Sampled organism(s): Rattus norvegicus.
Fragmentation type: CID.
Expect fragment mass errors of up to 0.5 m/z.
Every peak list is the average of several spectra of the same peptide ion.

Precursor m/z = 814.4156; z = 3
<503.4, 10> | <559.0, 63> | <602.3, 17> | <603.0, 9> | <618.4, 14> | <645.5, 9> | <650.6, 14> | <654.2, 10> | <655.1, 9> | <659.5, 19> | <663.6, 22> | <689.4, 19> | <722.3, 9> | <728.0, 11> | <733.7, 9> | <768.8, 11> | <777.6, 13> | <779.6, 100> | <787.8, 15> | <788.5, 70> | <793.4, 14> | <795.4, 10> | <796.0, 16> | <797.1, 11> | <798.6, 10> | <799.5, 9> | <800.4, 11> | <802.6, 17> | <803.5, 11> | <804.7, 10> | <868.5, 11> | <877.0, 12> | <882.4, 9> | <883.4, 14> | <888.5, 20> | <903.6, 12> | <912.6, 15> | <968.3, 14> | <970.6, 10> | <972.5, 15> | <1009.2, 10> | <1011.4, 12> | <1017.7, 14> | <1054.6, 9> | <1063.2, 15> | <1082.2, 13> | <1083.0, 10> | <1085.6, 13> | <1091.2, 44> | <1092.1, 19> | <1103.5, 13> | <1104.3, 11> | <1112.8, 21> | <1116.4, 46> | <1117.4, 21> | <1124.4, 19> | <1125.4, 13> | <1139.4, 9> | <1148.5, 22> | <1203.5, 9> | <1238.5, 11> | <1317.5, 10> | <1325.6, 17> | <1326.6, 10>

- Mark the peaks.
  559.0 y10++, 1116.4 y10, 1091.2 y19++, 663.6 b11++, 1112.8 b19++, 1117.4 y10 isotope, 888.5 y8, 689.4 y6, 659.5 y12++, 602.3 y11++, 1325.6 b11, 1063.2 b18++, 912.6 b16++, 1017.7 y18++, 618.4 y5, 968.3 y17++, 777.6 b13++, 877.0 b15++, 1011.4 b8, 800.4 y7-NH3, 1238.5 b10, 1317.5 y12, 503.4 y4, 1326.6 b11 isotope, 1203.5 y11

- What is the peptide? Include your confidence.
  FLFVDKNFINSPMAQADWVAK [high]

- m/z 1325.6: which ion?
  That's b11 at m/z 1325.6, in other words the first 11 residues (FLFVDKNFINS), charge 1+.